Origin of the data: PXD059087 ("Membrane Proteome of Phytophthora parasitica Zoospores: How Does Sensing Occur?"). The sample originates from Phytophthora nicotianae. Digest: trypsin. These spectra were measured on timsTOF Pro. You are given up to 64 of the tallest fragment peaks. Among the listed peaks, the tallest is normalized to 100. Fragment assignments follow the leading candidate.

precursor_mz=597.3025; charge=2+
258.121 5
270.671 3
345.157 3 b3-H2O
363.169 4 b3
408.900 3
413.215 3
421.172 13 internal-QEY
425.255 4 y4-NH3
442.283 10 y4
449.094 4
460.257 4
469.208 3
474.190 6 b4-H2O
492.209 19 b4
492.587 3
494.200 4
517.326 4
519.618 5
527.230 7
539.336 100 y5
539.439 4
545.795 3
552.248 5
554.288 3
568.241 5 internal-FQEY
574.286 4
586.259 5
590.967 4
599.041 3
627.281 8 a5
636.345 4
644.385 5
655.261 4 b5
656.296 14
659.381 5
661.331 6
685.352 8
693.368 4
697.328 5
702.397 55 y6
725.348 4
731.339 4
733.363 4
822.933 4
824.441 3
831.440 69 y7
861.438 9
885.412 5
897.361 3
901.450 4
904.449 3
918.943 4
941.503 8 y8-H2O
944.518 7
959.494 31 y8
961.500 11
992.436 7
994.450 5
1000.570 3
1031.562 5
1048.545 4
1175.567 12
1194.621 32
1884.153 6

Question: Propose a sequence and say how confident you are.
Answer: SFQEYPPLGR - very high, 99%

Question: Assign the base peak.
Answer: The peak at m/z 539.336 is y5: the last 5 residues (PPLGR), charge 1+.